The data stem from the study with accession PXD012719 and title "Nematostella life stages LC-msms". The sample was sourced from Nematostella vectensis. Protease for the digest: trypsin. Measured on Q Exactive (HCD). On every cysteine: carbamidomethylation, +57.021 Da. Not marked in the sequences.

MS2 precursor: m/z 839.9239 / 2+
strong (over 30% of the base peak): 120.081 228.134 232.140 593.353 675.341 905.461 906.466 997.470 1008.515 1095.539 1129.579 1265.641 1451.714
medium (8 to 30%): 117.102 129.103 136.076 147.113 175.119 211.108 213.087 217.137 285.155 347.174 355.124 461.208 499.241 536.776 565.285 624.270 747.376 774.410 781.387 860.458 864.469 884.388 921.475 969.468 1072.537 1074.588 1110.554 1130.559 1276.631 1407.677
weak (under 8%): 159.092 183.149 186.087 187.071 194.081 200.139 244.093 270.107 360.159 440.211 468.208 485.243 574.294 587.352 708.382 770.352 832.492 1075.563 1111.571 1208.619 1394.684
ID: VQGEGLSSFVTLNDGR [99%]
Precursor error: +0.6 ppm
Matched intensity: 48%
Bond coverage: 13 of 15
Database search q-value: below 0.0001
Protein match: NADP-dependent oxidoreductase domain-containing protein (NEMVEDRAFT_v1g117787, A7SGW6)
Location: 4-19
Species: Nematostella vectensis
Interpreted peaks: {"120.08": "F immonium", "175.12": "y1", "186.09": "internal QG", "187.07": "internal GE", "200.14": "a2", "211.11": "b2-NH3", "228.13": "b2", "232.14": "y2", "244.09": "internal GEG", "285.16": "b3", "461.21": "y4", "574.29": "y5", "675.34": "y6", "774.41": "y7", "781.39": "y15-H2O++", "921.48": "y8", "1008.52": "y9", "1095.54": "y10", "1208.62": "y11", "1265.64": "y12", "1394.68": "y13", "1451.71": "y14"}